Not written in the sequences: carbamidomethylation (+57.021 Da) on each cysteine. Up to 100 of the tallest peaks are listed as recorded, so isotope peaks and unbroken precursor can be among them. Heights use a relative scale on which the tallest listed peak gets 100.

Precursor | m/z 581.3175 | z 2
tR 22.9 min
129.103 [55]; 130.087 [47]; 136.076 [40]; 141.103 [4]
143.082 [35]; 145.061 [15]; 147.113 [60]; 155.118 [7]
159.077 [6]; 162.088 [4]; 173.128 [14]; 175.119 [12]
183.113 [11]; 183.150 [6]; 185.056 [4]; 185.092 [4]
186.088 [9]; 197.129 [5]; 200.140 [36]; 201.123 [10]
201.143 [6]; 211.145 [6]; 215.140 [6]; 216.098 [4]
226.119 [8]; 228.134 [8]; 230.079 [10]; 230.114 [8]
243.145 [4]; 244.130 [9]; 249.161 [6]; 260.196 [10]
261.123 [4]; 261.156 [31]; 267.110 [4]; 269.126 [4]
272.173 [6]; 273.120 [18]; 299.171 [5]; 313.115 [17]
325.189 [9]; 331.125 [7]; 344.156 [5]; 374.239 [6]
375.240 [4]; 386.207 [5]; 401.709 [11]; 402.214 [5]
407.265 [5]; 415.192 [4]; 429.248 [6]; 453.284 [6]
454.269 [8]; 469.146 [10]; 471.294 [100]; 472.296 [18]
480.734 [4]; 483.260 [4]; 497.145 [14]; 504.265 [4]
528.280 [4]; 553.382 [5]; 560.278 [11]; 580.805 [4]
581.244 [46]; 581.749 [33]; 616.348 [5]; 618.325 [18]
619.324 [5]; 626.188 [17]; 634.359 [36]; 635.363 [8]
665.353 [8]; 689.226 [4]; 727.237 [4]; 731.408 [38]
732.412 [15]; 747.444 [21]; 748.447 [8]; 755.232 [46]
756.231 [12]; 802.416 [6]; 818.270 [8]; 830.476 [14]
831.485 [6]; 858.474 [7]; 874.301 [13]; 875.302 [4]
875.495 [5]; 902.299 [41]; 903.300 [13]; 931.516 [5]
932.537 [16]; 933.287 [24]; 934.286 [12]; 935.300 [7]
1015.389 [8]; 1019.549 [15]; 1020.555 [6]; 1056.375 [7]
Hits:
- AASGQLYPLNK	very high, 99%
Modified residues: none
Elemental formula: C52H84N14O16
Monoisotopic mass: 1160.6190 Da
Precursor mass error: +1.3 ppm
Explained intensity: 45%
Neutral mass: 1160.620 Da
Fragment matches:
129.103: y1-H2O+
130.087: y1-NH3+
136.076: Y immonium
143.082: b2+
147.113: y1+
216.098: internal-ASG
230.114: b3+
243.145: y2-H2O+
244.130: y2-NH3+
261.156: y2+
269.126: b4-H2O+
273.120: internal-SGQ
299.171: internal-GQL
325.189: internal-PLN
344.156: internal-ASGQ
374.239: y3+
386.207: internal-SGQL
415.192: b5+
453.284: y4-H2O+
454.269: y4-NH3+
471.294: y4+
472.296: y4+ isotope
528.280: b6+
634.359: y5+
635.363: y5+ isotope
747.444: y6+
748.447: y6+ isotope
858.474: y7-NH3+
875.495: y7+
932.537: y8+
1019.549: y9+
1020.555: y9+ isotope

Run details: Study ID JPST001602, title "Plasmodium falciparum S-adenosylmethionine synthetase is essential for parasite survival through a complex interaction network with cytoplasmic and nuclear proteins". Sample conditions: organism: Plasmodium falciparum; strain: NF54; extract: streptavidin pull-down of biotinylated proteins; method: nanoLC-MS/MS Orbitrap Exploris 480 DDA positive mode. Proteins were proteolysed with trypsin. Fragmentation: HCD.